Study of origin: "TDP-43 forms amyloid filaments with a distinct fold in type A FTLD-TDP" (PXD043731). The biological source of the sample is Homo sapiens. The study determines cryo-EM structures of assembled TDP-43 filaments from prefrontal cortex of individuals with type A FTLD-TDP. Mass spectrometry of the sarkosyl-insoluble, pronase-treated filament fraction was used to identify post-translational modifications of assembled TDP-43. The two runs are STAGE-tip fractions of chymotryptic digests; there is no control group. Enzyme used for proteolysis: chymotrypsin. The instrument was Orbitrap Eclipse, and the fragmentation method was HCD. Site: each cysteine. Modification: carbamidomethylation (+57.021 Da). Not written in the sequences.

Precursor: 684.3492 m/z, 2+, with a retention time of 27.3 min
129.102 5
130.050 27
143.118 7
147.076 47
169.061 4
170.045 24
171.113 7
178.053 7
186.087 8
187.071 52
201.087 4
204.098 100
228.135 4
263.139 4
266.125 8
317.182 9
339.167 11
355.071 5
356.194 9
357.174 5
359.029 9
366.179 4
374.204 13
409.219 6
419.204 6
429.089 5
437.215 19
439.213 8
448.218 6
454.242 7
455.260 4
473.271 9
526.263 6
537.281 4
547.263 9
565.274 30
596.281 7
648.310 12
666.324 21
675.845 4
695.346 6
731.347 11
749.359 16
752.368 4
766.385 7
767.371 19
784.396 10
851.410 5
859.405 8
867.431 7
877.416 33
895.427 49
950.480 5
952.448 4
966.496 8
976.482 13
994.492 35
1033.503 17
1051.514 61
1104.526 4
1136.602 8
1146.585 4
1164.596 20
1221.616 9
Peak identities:
130.050 → y1-NH3
143.118 → int AV-CO
147.076 → y1
171.113 → int AV
186.087 → y2-H2O
187.071 → y2-NH3
201.087 → b2
204.098 → y2
228.135 → int QV
266.125 → int HQ
317.182 → y3
356.194 → y4-H2O
357.174 → y4-NH3
374.204 → y4
409.219 → a4
419.204 → b4-H2O
437.215 → b4
439.213 → b8-H2O++
448.218 → b8++
473.271 → y5
526.263 → b10++
537.281 → a5
547.263 → b5-H2O
565.274 → b5
648.310 → b6-H2O
666.324 → b6
749.359 → b7-H2O
767.371 → b7
867.431 → a8
877.416 → b8-H2O
895.427 → b8
966.496 → a9
976.482 → b9-H2O
994.492 → b9
1033.503 → b10-H2O
1051.514 → b10
1136.602 → a11
1146.585 → b11-H2O
1164.596 → b11
1221.616 → b12
ID: EAVHQTTQVGLGQ (prob. 99%)
Formula: C57H94N18O21; Share of listed intensity explained: 82%; Bonds covered: 10 of 12; Protein match: Succinate--CoA ligase [ADP/GDP-forming] subunit alpha, mitochondrial (SUCLG1, P53597); Residues: 208-220; Species: Homo sapiens; Specificity: one end was not made by the enzyme; Order not shown by the fragments: E1-A2, V3-H4